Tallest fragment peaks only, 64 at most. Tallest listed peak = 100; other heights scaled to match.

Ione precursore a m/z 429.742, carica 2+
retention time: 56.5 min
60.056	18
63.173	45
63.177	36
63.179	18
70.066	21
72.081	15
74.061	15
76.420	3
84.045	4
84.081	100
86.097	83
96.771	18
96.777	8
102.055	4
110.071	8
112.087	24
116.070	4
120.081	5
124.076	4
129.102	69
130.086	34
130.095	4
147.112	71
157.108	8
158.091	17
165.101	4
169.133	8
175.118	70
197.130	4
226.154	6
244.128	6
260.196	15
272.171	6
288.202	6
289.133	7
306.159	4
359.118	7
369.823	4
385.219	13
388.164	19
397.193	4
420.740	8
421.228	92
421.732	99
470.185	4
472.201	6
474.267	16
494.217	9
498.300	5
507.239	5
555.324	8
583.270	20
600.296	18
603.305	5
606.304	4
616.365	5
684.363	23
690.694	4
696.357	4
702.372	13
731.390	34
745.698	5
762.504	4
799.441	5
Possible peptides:
  RVEIGER: 0.99
Modified residues: none
Formula: C35H63N13O12
Calculated monoisotopic mass: 857.4719 Da
Explained intensity: 42%
Cleavages seen: 6 of 6
Peak assignments:
mz,ion
72.081,V immonium
84.045,E-18 immonium
86.097,L/I immonium
102.055,E immonium
112.087,R-17 immonium
157.108,y1-18
158.091,y1-17
175.118,y1
385.219,b3
420.740,parent-18(2+)
421.228,parent-17(2+)
421.732,parent-17(2+) iso1
474.267,y4
498.300,b4
555.324,b5
603.305,y5
684.363,b6
702.372,y6

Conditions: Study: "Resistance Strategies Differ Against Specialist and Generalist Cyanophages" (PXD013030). The study examines how naturally resistant marine Synechococcus cyanobacteria resist infection by specialist and generalist cyanophages, and whether resistance acts outside the cell (blocking entry) or inside it (arrest during infection). Proteomics was run on cyanobacterial cultures infected with cyanophages, plus an uninfected culture. The digestion used trypsin. Setup: Q Exactive, HCD.